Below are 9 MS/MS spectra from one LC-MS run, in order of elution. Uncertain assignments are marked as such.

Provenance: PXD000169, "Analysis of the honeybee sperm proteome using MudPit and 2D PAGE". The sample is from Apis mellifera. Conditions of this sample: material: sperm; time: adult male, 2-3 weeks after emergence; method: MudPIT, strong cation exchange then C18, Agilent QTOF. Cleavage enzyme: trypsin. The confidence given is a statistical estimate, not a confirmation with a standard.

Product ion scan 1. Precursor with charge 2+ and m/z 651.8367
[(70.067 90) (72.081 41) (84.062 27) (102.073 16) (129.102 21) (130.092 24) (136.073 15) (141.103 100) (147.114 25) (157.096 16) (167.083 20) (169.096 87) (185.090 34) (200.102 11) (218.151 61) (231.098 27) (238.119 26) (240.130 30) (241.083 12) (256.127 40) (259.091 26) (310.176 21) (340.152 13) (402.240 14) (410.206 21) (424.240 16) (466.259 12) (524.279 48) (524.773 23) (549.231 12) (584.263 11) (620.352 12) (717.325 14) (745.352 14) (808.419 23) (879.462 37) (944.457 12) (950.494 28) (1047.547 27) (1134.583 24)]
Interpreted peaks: y1 +K at 147.114, y2 +A at 218.151, y6 at 620.352, y8 +TS at 808.419, y9 +A at 879.462, y10 +A at 950.494, y11 +P at 1047.547, y11^2+ at 524.279, y12 +S at 1134.583, b2 +AP at 169.096, b3 +S at 256.127, y1-H2O at 129.102, b3-H2O at 238.119, a2 at 141.103, int PS-CO at 157.096, int PS-H2O at 167.083, int PS at 185.090, int PAA at 240.130, P immonium at 70.067, y11^2+ isotope at 524.773
Match: APSPAATSSMAIAK
Probability: 99%
Next best: -
Mods: none; Monoisotopic mass: 1301.6649 Da; Bond coverage: 8 of 13; Organism: Apis mellifera; Residues whose order the peaks leave open: A1-P2, T7-S8, S9-I12

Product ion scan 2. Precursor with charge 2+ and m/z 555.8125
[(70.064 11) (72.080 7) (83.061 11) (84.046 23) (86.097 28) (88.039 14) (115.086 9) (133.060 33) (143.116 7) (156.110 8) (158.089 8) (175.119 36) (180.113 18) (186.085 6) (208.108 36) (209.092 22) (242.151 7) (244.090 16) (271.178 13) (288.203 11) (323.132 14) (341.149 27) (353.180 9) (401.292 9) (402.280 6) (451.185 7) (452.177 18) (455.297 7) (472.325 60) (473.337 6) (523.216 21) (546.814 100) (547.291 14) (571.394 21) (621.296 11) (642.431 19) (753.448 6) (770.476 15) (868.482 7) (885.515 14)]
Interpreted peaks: y1 +R at 175.119, y2 +I at 288.203, y3 +L at 401.292, y4 +A at 472.325, y5 +V at 571.394, y6 +A at 642.431, y8 +DQ at 885.515, b3 +QPD at 341.149, y2-NH3 at 271.178, y4-NH3 at 455.297, y8-NH3 at 868.482, b2-H2O at 208.108, b2-NH3 at 209.092, b3-H2O at 323.132, b4-NH3 at 452.177, b5-NH3 at 523.216, b6-H2O at 621.296, precursor-H2O^2+ at 546.814, int AVA at 242.151, int DQ at 244.090, P immonium at 70.064, V immonium at 72.080, Q-NH3 immonium at 84.046, L/I immonium at 86.097, D immonium at 88.039
Match: QPDQAVALIR
Probability: 99%
Next best: -
Mods: none; Monoisotopic mass: 1109.6193 Da; Bond coverage: 8 of 9; Organism: Apis mellifera; Residues whose order the peaks leave open: Q1-P2

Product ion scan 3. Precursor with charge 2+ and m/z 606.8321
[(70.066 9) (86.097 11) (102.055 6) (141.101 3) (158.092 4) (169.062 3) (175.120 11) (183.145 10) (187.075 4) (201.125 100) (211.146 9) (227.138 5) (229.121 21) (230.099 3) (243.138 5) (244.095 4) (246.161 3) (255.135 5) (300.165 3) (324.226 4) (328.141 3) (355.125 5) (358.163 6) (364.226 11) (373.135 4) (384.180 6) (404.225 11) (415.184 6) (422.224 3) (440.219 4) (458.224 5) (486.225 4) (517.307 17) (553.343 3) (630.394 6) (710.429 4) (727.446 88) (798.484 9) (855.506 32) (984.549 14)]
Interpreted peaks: y1 +R at 175.120, y2 +A at 246.161, y4 +SA at 404.225, y5 +L at 517.307, y6 +L at 630.394, y7 +P at 727.446, y7^2+ at 364.226, y8 +A at 798.484, y9 +G at 855.506, y10 +E at 984.549, b2 +DL at 229.121, b3 +E at 358.163, b4 +G at 415.184, b5 +A at 486.225, y1-NH3 at 158.092, y3-NH3 at 300.165, y7-NH3 at 710.429, a2 at 201.125, a5 at 458.224, int EG-H2O at 169.062, int EG at 187.075, int PL at 211.146, int LE at 243.138, int PLL at 324.226, int PLLSAA at 553.343, P immonium at 70.066, L/I immonium at 86.097, E immonium at 102.055
Match: DLEGAPLLSAAR
Probability: 99%
Next best: -
Mods: none; Monoisotopic mass: 1211.6510 Da; Bond coverage: 9 of 11; Organism: Apis mellifera; Residues whose order the peaks leave open: D1-L2, S9-A10

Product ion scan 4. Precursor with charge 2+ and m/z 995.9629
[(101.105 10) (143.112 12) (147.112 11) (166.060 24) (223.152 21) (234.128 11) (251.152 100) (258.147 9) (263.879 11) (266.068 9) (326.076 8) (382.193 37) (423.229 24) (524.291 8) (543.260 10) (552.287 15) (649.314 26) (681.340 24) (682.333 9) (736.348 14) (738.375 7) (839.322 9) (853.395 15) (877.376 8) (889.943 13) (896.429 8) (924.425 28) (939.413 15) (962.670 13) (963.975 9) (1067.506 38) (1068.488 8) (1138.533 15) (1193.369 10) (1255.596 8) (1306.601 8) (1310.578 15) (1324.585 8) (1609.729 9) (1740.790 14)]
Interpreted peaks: y1 +K at 147.112, y3 +FE at 423.229, y5 +PE at 649.314, y6 +S at 736.348, y9 +PFS at 1067.506, y10 +A at 1138.533, y12 +GD at 1310.578, y15 +GLE at 1609.729, y16 +M at 1740.790, y17^2+ +H at 939.413, b2 +IH at 251.152, b3 +M at 382.193, b5 +GL at 552.287, b6 +E at 681.340, b7 +G at 738.375, b8 +D at 853.395, b9 +A at 924.425, b12 +PFS at 1255.596, y2-H2O at 258.147, b13-H2O at 1324.585, a2 at 223.152, a9 at 896.429, K immonium at 101.105, b6 isotope at 682.333
Match: IHMGLEGDAPFSSPEFEK
Probability: 99%
Next best: -
Mods: none; Monoisotopic mass: 1989.9142 Da; Bond coverage: 12 of 17; Organism: Apis mellifera; Residues whose order the peaks leave open: G4-L5, P10-S12, P14-E15, F16-E17

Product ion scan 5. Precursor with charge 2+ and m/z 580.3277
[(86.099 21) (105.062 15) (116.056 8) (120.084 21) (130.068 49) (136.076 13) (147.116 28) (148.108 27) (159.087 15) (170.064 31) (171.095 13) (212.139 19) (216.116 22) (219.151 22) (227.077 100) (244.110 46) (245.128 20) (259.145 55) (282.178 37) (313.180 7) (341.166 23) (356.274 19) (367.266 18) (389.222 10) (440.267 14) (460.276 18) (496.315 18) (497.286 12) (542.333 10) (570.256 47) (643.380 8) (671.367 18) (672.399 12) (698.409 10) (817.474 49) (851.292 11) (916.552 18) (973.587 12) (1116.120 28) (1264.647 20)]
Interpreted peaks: y1 +K at 147.116, y4 +ALE at 460.276, y7 +FPI at 817.474, y8 +V at 916.552, y9 +G at 973.587, b2 +WG at 244.110, a1 at 159.087, a2 at 216.116, int PIA at 282.178, L/I immonium at 86.099, F immonium at 120.084
Match: WGVFPIALEK
Probability: 99%
Next best: -
Mods: none; Monoisotopic mass: 1158.6437 Da; Bond coverage: 5 of 9; Organism: Apis mellifera; Residues whose order the peaks leave open: F4-I6, A7-E9

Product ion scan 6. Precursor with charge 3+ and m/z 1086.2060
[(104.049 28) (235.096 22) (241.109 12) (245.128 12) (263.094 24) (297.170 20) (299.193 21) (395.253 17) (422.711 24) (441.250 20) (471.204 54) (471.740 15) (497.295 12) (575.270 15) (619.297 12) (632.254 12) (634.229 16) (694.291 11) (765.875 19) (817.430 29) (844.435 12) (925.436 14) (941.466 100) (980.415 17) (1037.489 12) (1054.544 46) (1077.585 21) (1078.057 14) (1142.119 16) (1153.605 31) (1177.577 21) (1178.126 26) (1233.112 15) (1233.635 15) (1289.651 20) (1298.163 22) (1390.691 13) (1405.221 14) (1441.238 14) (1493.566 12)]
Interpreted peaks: y5 at 619.297, y8 +PGA at 844.435, y8^2+ at 422.711, y9 +P at 941.466, y10 +I at 1054.544, y11 +V at 1153.605, y22^2+ at 1142.119, y23^2+ +A at 1177.577, y25^2+ +IQ at 1298.163, y27^2+ +DV at 1405.221, b2 +MM at 263.094, y10-NH3 at 1037.489, y24-NH3^2+ at 1233.112, y25-NH3^2+ at 1289.651, a1 at 104.049, a2 at 235.096, int VINN at 441.250
Match: MMNADVIQAEPVGDGVINNIVIPPGAVSEER, carrying a sodium ion in place of a proton (+21.982 Da) at an undetermined site
Probability: 40%
Next best: anything else 60%

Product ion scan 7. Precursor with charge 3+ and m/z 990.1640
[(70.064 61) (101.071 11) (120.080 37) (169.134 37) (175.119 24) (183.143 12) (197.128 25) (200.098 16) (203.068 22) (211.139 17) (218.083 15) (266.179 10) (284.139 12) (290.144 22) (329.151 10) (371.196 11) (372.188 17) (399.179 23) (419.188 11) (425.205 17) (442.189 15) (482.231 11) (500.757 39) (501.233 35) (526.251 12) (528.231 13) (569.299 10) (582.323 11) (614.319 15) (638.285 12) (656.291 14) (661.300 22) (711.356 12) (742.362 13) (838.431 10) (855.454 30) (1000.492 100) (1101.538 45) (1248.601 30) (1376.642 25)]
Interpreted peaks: y1 +R at 175.119, y2 +D at 290.144, y3 +E at 419.188, y5 +IE at 661.300, y8 +PLE at 1000.492, y8^2+ at 500.757, y9 +T at 1101.538, y10 +F at 1248.601, y12 +GA at 1376.642, b4 at 372.188, b5 +E at 501.233, b6 +I at 614.319, b7 +Q at 742.362, b8 +L at 855.454, b8-NH3 at 838.431, int PV-CO at 169.134, int PV at 197.128, int AQ at 200.098, int SD at 203.068, int LP at 211.139, int QEI at 371.196, int PVSDE at 528.231, int PLEIEE at 711.356, P immonium at 70.064, Q immonium at 101.071, F immonium at 120.080
Match: ATAQEIQLPLPVSDEGAFTPLEIEEDR
Probability: 99%
Next best: -
Mods: none; Monoisotopic mass: 2967.4713 Da; Bond coverage: 13 of 26; Organism: Apis mellifera; Residues whose order the peaks leave open: A1-Q4, P9-E15, G16-A17, P20-E22, I23-E24

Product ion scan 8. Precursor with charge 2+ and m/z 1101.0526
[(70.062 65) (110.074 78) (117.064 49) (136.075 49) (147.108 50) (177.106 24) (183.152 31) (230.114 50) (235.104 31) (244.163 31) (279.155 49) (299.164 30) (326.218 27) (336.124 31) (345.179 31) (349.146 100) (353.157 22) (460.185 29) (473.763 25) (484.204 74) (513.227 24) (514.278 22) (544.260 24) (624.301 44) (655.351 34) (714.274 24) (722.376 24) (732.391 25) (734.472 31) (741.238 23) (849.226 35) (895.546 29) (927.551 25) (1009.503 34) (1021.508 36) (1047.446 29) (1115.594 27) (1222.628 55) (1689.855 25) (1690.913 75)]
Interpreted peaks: y1 +K at 147.108, y11 at 1222.628, y16 at 1689.855, b4 at 349.146, b7 +YPI at 722.376, y9-NH3 at 1021.508, a2 at 117.064, int LAN at 299.164, P immonium at 70.062, Y immonium at 136.075
Match: SGGFYPISGILANDSVMLTMK
Probability: 75%
Next best: anything else 25%

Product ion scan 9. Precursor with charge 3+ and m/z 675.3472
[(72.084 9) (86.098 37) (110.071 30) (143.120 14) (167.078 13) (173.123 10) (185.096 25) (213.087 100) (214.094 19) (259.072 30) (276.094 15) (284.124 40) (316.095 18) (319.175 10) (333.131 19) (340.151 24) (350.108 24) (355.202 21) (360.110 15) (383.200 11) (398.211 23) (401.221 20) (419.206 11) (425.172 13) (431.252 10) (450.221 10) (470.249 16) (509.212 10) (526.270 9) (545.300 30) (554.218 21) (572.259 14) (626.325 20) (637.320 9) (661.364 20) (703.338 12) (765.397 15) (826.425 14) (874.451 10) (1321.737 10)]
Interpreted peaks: y3 +NHK at 398.211, y5 +LD at 626.325, y7 +SL at 826.425, y8^2+ +L at 470.249, y12 at 1321.737, y12^2+ at 661.364, b2 +QM[Oxidation] at 276.094, b3 +G at 333.131, b7 at 703.338, b2-NH3 at 259.072, b3-NH3 at 316.095, b6-H2O at 572.259, int PDA at 284.124, L/I immonium at 86.098, H immonium at 110.071
Match: QM[Oxidation]GIGSIPDAVLSLLDNHK
Probability: 80%
Next best: anything else 20%